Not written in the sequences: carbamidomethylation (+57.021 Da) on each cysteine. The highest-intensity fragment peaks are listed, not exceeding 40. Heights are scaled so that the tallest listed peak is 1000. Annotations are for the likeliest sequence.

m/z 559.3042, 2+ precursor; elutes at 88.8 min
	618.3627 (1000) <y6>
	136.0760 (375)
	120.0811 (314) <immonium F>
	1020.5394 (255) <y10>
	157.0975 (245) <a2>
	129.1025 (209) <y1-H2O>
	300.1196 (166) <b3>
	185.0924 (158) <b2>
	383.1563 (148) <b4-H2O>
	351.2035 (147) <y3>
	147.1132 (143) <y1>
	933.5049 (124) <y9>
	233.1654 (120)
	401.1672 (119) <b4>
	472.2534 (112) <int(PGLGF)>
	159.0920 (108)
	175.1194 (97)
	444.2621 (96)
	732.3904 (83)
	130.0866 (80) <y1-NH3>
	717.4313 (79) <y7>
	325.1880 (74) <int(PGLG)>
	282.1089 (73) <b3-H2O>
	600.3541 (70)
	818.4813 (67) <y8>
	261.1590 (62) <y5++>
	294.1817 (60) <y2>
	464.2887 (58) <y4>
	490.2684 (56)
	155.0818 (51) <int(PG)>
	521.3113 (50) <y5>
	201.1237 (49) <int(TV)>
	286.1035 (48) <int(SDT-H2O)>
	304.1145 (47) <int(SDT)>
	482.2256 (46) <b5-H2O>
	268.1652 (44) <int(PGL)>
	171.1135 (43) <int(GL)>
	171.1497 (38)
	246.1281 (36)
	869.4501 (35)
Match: PSDTVPGLGFK
Conf.: 90%
Runners-up: nothing close
Modifications: none
Chemical formula: C51H80N12O16
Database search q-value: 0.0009
Organism: Bombyx mori
Specificity: one end was not made by the enzyme

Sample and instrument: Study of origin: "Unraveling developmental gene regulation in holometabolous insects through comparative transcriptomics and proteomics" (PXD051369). Sample organism: Bombyx mori. Sample details: material: whole animal; time: pupa, day 3 post-pupation; stage: pupa. Enzyme used for proteolysis: trypsin. Fragmentation: HCD; instrument: Orbitrap Exploris 480.